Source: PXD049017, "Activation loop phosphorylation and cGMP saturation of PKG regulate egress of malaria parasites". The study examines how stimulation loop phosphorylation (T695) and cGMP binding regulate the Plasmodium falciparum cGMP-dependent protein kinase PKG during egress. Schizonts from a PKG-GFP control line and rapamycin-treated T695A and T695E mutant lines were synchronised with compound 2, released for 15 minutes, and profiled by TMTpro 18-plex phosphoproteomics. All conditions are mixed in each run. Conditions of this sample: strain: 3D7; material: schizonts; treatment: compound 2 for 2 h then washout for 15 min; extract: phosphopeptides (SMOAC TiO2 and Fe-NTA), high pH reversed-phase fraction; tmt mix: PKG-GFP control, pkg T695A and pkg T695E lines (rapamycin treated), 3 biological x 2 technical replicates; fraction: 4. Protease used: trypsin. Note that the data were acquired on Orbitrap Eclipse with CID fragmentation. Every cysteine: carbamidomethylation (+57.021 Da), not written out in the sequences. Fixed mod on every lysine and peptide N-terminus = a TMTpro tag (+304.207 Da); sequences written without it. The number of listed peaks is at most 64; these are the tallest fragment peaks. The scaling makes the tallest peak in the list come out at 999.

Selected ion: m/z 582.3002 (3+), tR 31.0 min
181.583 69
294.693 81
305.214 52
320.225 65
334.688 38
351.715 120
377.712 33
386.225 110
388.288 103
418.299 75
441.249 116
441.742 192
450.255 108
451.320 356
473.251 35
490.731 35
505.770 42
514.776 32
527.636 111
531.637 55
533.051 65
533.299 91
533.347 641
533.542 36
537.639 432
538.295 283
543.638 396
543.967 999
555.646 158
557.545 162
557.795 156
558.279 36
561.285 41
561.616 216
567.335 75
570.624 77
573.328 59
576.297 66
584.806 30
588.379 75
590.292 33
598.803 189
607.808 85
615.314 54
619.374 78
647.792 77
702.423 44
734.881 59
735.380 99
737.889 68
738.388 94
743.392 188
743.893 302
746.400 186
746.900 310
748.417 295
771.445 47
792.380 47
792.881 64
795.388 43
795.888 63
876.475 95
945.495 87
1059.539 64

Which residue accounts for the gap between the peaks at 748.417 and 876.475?
Delta = 128.058; match: glutamine (Q) (residue mass 128.059).

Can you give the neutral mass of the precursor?
It comes to 1743.879 Da, via (m/z − 1.00728) × 3.

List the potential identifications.
ISNEQS(ph)NHK
Confidence: 0.99

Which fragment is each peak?
451.320: y1; 748.417: b4; 598.803: b8-H3PO4^2+; 351.715: y3^2+; 386.225: y4-H3PO4^2+; 450.255: y5-H3PO4^2+; 876.475: b5; 945.495: b6-H3PO4; 294.693: y2^2+; 619.374: b3; 647.792: b8^2+; 418.299: b1; 588.379: y2; 576.297: prec-H2O^3+; 1059.539: b7-H3PO4; 615.314: y8-H3PO4^2+; 305.214: whole tag; 771.445: y4-H3PO4; 702.423: y3; 490.731: y5-NH3^2+; 514.776: y6-H3PO4^2+

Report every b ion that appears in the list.
b1, b3, b4, b5 and b8.

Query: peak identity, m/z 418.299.
That peak, m/z 418.299, is b1: the first residue (I), charge 1+.

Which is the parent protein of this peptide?
HECT-type E3 ubiquitin transferase (PF3D7_0826100, Q8IB94), residues 8102 to 8110.